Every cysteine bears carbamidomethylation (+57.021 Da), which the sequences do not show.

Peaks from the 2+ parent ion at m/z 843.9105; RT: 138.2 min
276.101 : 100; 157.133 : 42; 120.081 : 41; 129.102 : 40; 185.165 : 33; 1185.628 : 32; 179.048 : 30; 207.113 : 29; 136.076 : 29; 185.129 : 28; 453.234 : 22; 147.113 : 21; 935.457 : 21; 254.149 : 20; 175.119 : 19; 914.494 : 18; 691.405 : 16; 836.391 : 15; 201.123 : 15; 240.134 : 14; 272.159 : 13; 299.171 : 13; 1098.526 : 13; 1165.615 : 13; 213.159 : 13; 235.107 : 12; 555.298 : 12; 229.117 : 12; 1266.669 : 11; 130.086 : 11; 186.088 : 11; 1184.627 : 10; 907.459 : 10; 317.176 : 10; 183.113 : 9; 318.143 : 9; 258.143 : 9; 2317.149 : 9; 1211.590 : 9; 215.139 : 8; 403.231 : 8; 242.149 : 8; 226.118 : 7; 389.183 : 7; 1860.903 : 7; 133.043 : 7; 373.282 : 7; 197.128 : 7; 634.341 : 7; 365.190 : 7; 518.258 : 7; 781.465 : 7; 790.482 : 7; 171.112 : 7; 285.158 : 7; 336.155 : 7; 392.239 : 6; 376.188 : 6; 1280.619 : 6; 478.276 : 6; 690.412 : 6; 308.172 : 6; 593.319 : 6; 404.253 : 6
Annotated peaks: 179.048 y1 +C, 276.101 y2 +P, 389.183 y3 +L, 171.112 b2 +GI, 308.172 b3 +H, 365.190 b4 +G, 478.276 b5 +I, 836.391 b8 +NED, 935.457 b9 +V, 1098.526 b10 +Y, 1280.619 b12-H2O, 907.459 a9, 285.158 int. GIN, 133.043 immonium C(cam), 136.076 immonium Y
Sequence: GIHGINEDVYLSLPC
Assignment confidence: 0.99
Modifications: only the fixed ones
Intensity explained: 28%
Bond coverage: 10 of 14
Neutral mass: 1685.806 Da
Cleavage: one end was not made by the enzyme

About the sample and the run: The sample under study is from Schistosoma mansoni. Conditions of this sample: material: male head; time: adult, 45 days after mouse infection; sex: male. Digestion was done with trypsin.